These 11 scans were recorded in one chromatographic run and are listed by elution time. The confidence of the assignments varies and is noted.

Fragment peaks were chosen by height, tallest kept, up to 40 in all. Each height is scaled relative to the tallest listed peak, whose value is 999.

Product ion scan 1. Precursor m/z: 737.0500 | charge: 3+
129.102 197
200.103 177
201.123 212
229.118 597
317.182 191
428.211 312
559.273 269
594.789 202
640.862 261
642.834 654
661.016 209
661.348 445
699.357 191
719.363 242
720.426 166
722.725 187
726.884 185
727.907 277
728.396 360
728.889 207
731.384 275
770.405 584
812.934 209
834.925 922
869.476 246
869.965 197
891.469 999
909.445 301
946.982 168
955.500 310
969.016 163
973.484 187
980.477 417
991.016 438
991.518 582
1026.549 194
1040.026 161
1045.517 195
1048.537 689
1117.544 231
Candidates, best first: unassigned

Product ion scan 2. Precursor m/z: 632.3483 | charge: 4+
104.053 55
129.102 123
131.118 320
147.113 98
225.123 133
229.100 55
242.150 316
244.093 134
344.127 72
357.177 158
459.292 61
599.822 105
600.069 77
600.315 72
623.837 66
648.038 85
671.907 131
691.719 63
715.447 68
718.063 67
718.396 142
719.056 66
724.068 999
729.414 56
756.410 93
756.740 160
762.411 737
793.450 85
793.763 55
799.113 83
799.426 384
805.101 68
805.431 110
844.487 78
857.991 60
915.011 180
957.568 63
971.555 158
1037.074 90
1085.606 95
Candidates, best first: unassigned

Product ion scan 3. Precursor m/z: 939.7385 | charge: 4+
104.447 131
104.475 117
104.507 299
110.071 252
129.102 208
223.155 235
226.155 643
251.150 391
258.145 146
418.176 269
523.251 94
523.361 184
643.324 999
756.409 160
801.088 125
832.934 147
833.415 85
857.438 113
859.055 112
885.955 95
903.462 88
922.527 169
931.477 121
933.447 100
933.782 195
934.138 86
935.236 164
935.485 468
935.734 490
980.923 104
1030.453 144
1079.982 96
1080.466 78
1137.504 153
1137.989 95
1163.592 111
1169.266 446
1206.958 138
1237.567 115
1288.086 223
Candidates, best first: none found

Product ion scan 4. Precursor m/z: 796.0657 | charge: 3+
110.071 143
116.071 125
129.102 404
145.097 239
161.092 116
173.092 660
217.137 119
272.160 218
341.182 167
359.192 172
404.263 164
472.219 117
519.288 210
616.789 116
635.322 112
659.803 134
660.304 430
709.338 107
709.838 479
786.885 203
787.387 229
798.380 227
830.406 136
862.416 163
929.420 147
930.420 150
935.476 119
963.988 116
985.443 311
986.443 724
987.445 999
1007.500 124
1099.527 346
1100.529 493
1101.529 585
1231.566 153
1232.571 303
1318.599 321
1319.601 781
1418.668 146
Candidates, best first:
1) KMQEMGVVQEDKQYTPLFSK (55%)
2) MIQSGPLPDEADEPHLDRLPR (15%)
3) something unlisted (30%)
The fragments do not clearly separate these candidates.
Labelled peaks for the leading candidate: y1-H2O at 129.10, y16 2+ at 935.48

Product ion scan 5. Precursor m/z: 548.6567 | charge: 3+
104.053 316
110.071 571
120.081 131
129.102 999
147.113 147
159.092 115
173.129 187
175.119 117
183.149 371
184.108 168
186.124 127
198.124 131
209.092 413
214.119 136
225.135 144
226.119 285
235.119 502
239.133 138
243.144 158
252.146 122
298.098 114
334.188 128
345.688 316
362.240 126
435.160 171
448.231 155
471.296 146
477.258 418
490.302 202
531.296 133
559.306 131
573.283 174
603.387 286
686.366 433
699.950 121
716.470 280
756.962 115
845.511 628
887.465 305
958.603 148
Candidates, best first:
1) TAITDALNK(ac)AFPVLK (20%)
2) IVPVYGGRMGIAVRR (5%)
3) something unlisted (75%)
The fragments do not clearly separate these candidates.
Labelled peaks for the leading candidate: imm F at 120.08, y1-H2O at 129.10, y1 at 147.11, b9-NH3 2+ at 477.26, b6 at 573.28, y5 at 603.39, b7 at 686.37

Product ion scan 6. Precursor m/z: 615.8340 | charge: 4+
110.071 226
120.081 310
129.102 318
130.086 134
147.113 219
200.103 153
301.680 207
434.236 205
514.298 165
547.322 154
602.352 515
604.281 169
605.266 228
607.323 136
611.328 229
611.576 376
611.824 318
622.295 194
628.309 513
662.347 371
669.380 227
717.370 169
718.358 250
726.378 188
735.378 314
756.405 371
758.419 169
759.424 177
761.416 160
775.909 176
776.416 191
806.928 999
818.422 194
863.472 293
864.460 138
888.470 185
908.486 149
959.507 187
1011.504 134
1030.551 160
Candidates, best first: unknown

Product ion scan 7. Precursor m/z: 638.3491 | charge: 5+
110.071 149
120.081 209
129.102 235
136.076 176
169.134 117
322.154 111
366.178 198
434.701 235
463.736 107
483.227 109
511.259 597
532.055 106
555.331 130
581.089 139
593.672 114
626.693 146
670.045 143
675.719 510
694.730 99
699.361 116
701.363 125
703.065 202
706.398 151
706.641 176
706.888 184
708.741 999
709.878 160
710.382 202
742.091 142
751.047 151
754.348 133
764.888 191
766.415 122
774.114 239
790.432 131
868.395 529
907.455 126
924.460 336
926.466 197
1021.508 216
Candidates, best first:
1) DIHPQYNPVVFVDITTGRRFITRSTVR (90%)
Mods: none
Backbone bonds with an ion: 9 of 26
Organism: Akkermansia muciniphila
Labelled peaks: imm H at 110.07, imm F at 120.08, imm Y at 136.08, b3 at 366.18, b7 2+ at 434.70, b8 2+ at 483.23, y14 3+ at 555.33, y15 3+ at 593.67, y16 3+ at 626.69, y17 3+ at 675.72, y18 3+ at 708.74, b6 at 754.35, y20 3+ at 774.11, b7 at 868.40

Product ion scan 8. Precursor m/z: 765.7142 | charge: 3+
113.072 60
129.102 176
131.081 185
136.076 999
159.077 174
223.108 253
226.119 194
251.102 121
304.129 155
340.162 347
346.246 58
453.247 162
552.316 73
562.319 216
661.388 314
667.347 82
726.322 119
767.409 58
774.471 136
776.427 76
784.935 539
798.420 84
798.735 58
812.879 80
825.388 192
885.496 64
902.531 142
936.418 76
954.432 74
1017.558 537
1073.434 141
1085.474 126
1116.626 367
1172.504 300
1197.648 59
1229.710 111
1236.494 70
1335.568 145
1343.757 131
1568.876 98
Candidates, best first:
1) GMKEFEQTLKEGEELAAAEGK (25%)
2) EEDWDAVLDTNLKSAFNTVK (5%)
3) something unlisted (70%)
The fragments do not clearly separate these candidates.
Labelled peaks for the leading candidate: y1-H2O at 129.10
Probable co-eluting peptide: ASYSMEPSHFEQVPQNLVDQIVSEKAK, charge 4, m/z 766.13; its peaks: b2 at 159.08, y3 at 346.25, y5 at 562.32, y6 at 661.39, y7 at 774.47, y8 at 902.53, y9 at 1017.56, y10 at 1116.63, y11 at 1229.71, y12 at 1343.76

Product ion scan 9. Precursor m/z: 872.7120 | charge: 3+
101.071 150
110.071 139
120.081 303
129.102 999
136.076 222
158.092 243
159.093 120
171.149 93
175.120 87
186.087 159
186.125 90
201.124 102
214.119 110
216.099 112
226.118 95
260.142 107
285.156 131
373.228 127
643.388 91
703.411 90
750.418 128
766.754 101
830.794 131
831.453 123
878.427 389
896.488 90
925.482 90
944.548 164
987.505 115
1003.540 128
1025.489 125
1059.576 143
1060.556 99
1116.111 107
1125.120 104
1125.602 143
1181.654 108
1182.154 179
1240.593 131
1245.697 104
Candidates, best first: no confident match

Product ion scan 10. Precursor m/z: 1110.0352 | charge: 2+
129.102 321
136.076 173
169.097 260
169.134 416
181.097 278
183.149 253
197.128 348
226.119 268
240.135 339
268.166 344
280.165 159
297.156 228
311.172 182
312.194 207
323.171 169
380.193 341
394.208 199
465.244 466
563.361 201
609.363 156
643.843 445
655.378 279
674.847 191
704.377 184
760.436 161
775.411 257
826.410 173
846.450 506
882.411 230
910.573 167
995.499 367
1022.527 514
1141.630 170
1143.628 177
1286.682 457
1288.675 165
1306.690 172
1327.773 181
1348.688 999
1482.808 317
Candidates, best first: unknown

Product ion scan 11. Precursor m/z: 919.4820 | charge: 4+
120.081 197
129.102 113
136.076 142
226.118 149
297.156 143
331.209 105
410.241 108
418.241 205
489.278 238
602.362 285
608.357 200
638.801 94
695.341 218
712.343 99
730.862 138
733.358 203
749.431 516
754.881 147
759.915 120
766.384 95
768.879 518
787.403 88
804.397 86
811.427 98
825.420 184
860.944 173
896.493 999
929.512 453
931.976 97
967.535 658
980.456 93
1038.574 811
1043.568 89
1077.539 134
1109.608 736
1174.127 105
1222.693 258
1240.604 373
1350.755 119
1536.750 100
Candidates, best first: unknown
Some peaks fit a peptide that may have been co-isolated: FLPHIPQEDYPAGALAAAFFIASGVR, charge 3, m/z 920.15; its peaks: y3 at 331.21, y4 at 418.24, y5 at 489.28, y6 at 602.36, b5 at 608.36, y7 at 749.43, y8 at 896.49, y9 at 967.54, y10 at 1038.57, b9 at 1077.54, y11 at 1109.61, y12 at 1222.69, b10 at 1240.60, y14 at 1350.76, b14 at 1536.75

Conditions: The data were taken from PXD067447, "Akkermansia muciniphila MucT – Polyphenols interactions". This sample is of Akkermansia muciniphila ATCC BAA-835 origin. The proteins underwent trypsin digestion. MS instrument: Orbitrap Exploris 480 | fragmentation: HCD.